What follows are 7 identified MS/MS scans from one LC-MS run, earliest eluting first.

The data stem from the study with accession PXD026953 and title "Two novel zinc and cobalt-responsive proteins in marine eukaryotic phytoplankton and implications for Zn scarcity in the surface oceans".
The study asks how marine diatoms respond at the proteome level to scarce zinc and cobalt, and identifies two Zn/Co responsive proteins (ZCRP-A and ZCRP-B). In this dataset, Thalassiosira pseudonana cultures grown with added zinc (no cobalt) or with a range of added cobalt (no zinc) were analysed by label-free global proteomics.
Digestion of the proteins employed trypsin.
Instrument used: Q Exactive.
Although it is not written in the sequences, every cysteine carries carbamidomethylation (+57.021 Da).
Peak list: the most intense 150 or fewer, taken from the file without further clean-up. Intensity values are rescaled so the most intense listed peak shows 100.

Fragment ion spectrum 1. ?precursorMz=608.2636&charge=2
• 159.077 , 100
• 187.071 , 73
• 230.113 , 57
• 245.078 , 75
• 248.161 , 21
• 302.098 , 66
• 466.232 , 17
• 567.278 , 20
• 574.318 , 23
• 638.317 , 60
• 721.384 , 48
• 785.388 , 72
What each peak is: a2 = 159.077; b2 = 187.071; DE internal = 245.078; y2 = 248.161; b3 = 302.098; y4 = 466.232; y5 = 567.278; y6-CH4SO = 574.318; y6 = 638.317; y7-CH4SO = 721.384; y7 = 785.388
Shortlist: {"DADEFATM[Oxidation]ATK": "99%"}
Chemical formula: C50H78N12O21S
Calculated monoisotopic mass: 1214.5125 Da
Intensity explained: 91%
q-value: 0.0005
Observed mass: 1214.513 Da

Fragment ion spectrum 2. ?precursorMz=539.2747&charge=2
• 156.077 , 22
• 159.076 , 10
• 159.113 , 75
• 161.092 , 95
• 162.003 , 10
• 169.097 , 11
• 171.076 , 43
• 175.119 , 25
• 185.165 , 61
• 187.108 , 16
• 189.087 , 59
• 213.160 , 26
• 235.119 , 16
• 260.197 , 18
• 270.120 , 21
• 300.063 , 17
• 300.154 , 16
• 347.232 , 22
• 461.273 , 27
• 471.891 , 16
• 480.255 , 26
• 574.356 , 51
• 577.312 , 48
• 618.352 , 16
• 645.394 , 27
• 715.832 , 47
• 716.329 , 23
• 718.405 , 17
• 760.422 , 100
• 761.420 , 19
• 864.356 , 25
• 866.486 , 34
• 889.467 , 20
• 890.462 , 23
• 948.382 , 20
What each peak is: a2 = 161.092; b2-H2O = 171.076; b2 = 189.087; y2 = 260.197; DAI internal = 300.154; y3 = 347.232; y4 = 461.273; y5 = 574.356; y6 = 645.394; y7 = 760.422; y7 M+1 = 761.420; y8 = 889.467; y8 M+1 = 890.462
Shortlist: {"TSEDAINSIK": "99%"}
Chemical formula: C44H76N12O19
Calculated monoisotopic mass: 1076.5350 Da
Intensity explained: 47%
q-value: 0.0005
Observed mass: 1076.535 Da

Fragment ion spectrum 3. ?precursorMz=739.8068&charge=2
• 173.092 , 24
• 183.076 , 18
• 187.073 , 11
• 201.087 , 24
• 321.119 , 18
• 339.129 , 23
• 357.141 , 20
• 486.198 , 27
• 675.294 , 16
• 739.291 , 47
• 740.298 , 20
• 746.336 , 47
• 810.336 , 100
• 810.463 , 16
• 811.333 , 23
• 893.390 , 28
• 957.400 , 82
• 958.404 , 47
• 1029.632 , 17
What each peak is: a2 = 173.092; b2-H2O = 183.076; b2 = 201.087; b4-H2O = 357.141; y12²⁺ = 675.294; y7-CH4SO = 746.336; y7 = 810.336; y7 M+1 = 811.333; y8 = 957.400; y8 M+1 = 958.404
Shortlist: {"EASSFFASDEM[Oxidation]NK": "90%"}
Chemical formula: C62H91N15O25S
Calculated monoisotopic mass: 1477.6031 Da
Intensity explained: 66%
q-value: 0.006
Observed mass: 1477.599 Da

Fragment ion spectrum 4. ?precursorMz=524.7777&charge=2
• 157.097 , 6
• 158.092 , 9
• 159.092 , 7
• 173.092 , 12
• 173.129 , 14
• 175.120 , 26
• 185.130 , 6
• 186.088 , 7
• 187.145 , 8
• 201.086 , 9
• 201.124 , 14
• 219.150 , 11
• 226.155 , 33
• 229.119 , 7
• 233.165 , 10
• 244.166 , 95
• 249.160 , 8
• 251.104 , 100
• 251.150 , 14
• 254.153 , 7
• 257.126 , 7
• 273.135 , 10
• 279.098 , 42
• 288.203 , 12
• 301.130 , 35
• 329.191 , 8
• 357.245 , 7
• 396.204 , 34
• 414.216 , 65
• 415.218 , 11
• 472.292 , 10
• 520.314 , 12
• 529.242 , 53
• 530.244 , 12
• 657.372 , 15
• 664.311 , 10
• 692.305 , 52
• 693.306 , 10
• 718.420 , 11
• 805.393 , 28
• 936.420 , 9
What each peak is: y2-H2O = 226.155; y2 = 244.166; a2 = 251.104; LH internal = 251.150; HY-CO internal = 273.135; b2 = 279.098; HY internal = 301.130; y5²⁺ = 329.191; YLH internal = 414.216; YLH internal M+1 = 415.218; y4 = 520.314; b4 = 529.242; b4 M+1 = 530.244; y5 = 657.372; a5 = 664.311; b5 = 692.305; b5 M+1 = 693.306; b6 = 805.393
Shortlist: {"DYLHYIPK": "99%"}
Chemical formula: C51H73N11O13
Calculated monoisotopic mass: 1047.5389 Da
Intensity explained: 71%
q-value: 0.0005
Observed mass: 1047.541 Da

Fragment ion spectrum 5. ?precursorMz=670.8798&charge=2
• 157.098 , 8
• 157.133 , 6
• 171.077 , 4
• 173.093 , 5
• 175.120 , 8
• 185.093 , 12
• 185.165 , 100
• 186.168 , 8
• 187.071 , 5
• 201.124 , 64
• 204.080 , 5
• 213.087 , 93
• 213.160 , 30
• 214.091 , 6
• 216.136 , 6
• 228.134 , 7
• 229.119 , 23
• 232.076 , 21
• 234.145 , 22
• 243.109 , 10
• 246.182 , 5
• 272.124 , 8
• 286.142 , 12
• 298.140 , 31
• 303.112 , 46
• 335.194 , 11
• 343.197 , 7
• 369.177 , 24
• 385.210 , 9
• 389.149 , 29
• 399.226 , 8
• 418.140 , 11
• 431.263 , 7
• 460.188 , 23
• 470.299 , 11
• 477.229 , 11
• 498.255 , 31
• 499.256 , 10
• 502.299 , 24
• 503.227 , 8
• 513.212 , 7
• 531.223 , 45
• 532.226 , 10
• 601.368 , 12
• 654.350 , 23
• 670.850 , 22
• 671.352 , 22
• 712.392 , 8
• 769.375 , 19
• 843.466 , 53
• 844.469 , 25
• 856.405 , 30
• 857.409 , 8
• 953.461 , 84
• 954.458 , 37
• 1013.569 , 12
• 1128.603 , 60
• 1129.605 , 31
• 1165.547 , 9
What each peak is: a2 = 185.165; a2 M+1 = 186.168; b2 = 213.160; y2 = 246.182; VDG internal = 272.124; DGI internal = 286.142; b4 = 385.210; y4 = 431.263; y5 = 502.299; y6 = 601.368; y7-NH3 = 712.392; y8 = 843.466; y8 M+1 = 844.469; y10 = 1013.569; y11 = 1128.603; y11 M+1 = 1129.605
Shortlist: {"LVDGINQVANAVK": "99%"}
Chemical formula: C58H101N17O19
Calculated monoisotopic mass: 1339.7460 Da
Intensity explained: 31%
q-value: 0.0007
Observed mass: 1339.745 Da

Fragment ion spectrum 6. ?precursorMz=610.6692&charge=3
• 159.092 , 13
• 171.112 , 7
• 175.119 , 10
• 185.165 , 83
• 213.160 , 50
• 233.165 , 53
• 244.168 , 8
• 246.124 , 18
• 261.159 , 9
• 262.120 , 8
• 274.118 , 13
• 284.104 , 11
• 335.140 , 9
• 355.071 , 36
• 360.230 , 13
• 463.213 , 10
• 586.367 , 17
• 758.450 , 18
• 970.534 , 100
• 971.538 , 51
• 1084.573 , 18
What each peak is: imm. W = 159.092; a2 = 185.165; b2 = 213.160; FI-CO internal = 233.165; y2 = 244.168; SW-CO internal = 246.124; FI internal = 261.159; SW internal = 274.118; b3 = 360.230; y5 = 586.367; y7 = 758.450; y9 = 970.534; y9 M+1 = 971.538; y10 = 1084.573
Shortlist: {"LVFISWNPDTASVRPK": "90%"}
Chemical formula: C85H132N22O23
Calculated monoisotopic mass: 1828.9836 Da
Intensity explained: 83%
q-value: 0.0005
Observed mass: 1828.986 Da

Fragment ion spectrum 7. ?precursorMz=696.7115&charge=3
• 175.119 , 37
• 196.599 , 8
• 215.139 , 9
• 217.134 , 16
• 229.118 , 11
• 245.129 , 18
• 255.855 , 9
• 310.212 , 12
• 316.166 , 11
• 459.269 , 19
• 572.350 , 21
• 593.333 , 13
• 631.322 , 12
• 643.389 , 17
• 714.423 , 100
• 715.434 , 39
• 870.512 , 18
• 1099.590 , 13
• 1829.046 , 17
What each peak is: y1 = 175.119; b2 = 215.139; FP-CO internal = 217.134; FP internal = 245.129; b3-H2O = 310.212; PFA internal = 316.166; y4 = 459.269; y5 = 572.350; y6 = 643.389; y7 = 714.423; y9 = 870.512; y11 = 1099.590
Shortlist: {"LTLAAGFPFANDGVAALQGVR": "90%"}
Chemical formula: C95H150N26O27
Calculated monoisotopic mass: 2087.1164 Da
Intensity explained: 73%
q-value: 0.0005
Observed mass: 2087.113 Da